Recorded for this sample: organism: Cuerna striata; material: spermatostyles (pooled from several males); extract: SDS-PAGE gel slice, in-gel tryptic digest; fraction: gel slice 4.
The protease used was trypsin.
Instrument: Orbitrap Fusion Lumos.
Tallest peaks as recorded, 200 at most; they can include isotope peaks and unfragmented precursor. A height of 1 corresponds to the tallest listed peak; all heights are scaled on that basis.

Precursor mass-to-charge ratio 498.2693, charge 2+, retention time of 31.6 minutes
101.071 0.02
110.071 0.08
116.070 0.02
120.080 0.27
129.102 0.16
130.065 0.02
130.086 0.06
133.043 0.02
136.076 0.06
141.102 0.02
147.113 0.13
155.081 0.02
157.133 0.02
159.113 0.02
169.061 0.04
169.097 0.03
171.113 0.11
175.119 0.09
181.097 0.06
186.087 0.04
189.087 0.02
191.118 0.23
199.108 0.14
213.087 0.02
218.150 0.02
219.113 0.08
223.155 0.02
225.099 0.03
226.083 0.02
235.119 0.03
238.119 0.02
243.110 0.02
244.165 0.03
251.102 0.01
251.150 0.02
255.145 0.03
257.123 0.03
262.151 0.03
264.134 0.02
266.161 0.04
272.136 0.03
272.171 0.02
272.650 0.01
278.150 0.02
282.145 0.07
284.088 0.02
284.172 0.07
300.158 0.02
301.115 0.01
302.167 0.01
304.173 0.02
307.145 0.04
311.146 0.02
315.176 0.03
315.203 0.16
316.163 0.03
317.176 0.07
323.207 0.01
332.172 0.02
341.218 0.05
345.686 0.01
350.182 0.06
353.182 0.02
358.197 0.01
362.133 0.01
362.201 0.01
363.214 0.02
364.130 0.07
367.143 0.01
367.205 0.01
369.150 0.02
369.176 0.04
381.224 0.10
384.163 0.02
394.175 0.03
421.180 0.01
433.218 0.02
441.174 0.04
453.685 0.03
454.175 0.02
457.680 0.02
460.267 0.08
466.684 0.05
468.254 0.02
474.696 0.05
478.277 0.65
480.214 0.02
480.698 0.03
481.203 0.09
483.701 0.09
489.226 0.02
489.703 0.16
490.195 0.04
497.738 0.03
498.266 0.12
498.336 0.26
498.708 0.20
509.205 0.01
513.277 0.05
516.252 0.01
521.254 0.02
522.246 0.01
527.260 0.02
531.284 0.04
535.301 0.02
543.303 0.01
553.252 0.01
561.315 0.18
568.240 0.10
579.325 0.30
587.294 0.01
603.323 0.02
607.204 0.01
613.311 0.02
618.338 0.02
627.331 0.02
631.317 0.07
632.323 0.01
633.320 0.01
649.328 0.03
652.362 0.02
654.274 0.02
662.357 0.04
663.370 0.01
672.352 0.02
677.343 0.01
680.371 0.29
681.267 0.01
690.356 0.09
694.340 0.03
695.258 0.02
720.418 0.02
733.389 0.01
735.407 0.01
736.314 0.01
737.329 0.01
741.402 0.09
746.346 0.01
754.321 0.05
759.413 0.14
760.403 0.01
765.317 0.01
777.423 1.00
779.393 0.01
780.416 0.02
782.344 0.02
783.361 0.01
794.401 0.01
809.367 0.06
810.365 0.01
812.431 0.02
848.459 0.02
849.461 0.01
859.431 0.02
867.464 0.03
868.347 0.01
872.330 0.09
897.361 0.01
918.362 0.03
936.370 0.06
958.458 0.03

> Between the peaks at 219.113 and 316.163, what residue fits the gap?
A residue mass of 97.053, that of proline (P), matches the observed gap of 97.050.

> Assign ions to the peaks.
147.113 is y1 +K | 284.172 is y2 +H | 381.224 is y3 +P | 478.277 is y4 +P | 579.325 is y5 +T | 680.371 is y6 +T | 777.423 is y7 +P | 848.459 is y8 +A | 219.113 is b2 +FA | 316.163 is b3 +P | 129.102 is y1-18 | 130.086 is y1-17 | 266.161 is y2-18 | 363.214 is y3-18 | 460.267 is y4-18 | 561.315 is y5-18 | 662.357 is y6-18 | 759.413 is y7-18 | 760.403 is y7-17 | 191.118 is a2 | 498.266 is prec^2+ | 141.102 is AP-28 internal | 169.097 is AP internal | 171.113 is PT-28 internal | 181.097 is PT-18 internal | 199.108 is PT internal | 235.119 is PH internal | 282.145 is PTT-18 internal | 300.158 is PTT internal | 332.172 is PPH internal | 433.218 is TPPH internal | 631.317 is PTTPPH internal | 110.071 is H immonium | 120.080 is F immonium | 632.323 is PTTPPH internal M+1 | 849.461 is y8 M+1

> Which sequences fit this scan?
1. FAPTTPPHK (prob. 0.99)

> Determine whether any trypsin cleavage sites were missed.
No missed cleavages.